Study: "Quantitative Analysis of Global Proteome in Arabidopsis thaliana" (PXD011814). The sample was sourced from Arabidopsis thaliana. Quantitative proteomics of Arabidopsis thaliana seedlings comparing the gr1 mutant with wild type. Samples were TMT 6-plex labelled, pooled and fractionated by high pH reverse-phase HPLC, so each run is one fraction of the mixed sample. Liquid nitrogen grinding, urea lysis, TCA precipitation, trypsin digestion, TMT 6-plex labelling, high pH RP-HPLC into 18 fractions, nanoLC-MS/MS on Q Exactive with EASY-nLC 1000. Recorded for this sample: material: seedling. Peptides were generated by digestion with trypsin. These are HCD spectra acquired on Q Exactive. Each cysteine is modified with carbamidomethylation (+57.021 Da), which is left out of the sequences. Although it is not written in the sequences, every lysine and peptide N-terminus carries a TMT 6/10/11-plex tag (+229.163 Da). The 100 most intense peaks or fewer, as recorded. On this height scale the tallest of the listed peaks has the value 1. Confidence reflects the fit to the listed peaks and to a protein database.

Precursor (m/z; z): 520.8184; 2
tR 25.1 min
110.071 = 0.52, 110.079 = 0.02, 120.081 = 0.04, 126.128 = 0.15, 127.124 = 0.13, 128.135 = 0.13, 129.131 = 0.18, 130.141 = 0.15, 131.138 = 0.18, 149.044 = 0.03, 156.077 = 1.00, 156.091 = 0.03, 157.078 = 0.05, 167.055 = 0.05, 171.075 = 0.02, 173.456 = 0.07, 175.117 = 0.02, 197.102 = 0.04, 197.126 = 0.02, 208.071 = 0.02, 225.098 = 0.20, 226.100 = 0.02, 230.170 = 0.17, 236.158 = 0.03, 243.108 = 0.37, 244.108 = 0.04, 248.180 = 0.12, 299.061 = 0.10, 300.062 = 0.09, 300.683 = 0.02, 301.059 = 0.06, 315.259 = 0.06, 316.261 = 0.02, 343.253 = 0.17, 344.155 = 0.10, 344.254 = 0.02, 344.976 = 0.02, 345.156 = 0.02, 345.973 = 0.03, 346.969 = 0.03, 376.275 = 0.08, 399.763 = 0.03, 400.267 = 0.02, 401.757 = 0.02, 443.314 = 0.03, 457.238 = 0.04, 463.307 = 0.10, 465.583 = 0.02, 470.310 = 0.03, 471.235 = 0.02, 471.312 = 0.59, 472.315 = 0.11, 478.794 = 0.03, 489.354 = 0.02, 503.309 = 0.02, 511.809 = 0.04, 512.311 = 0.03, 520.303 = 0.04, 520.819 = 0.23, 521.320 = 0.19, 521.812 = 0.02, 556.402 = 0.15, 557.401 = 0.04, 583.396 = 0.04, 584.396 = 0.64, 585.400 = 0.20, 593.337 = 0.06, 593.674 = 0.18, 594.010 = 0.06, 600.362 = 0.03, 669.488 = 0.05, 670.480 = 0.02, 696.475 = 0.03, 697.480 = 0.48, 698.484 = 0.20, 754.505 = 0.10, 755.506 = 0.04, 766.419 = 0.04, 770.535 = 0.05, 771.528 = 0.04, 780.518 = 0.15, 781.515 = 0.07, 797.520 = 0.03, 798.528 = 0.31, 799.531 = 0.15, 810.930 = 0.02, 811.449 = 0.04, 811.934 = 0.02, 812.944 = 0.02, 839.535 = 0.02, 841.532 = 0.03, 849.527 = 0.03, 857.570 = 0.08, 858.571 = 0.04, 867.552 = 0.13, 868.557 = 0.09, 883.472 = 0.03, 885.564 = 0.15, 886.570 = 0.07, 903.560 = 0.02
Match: LQILTSH, probability 0.98
Error: -0.6 ppm; Matched intensity: 78%; Cleavages seen: 6 of 6; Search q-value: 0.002; Neutral mass: 1039.622 Da; Specificity: one end was not made by the enzyme
Ions assigned:
y1: 156.077
b3: 584.396
b2: 471.312
immonium H: 110.071
b4: 697.480
y2: 243.108
b5: 798.528
parent^2+: 520.819
y2-H2O: 225.098
b3 13C: 585.400
b4 13C: 698.484
parent^2+ 13C: 521.320
tag reporter: 131.138
tag reporter: 129.131
intact tag: 230.170
b1: 343.253
b5-H2O: 780.518
b5 13C: 799.531
b6: 885.564
tag reporter: 126.128
tag reporter: 130.141
a3: 556.402
tag reporter: 127.124
tag reporter: 128.135
b6-H2O: 867.552
b2 13C: 472.315
y3: 344.155
b6-H2O 13C: 868.557
a6: 857.570
b6 13C: 886.570
b5-H2O 13C: 781.515
a1: 315.259
a5: 770.535
a4: 669.488
y1 13C: 157.078
a6 13C: 858.571
y4: 457.238
parent-H2O^2+: 511.809
a3 13C: 557.401
parent-H2O^2+ 13C: 512.311
a2: 443.314
y2-H2O 13C: 226.100
b1 13C: 344.254
a1 13C: 316.261
y3 13C: 345.156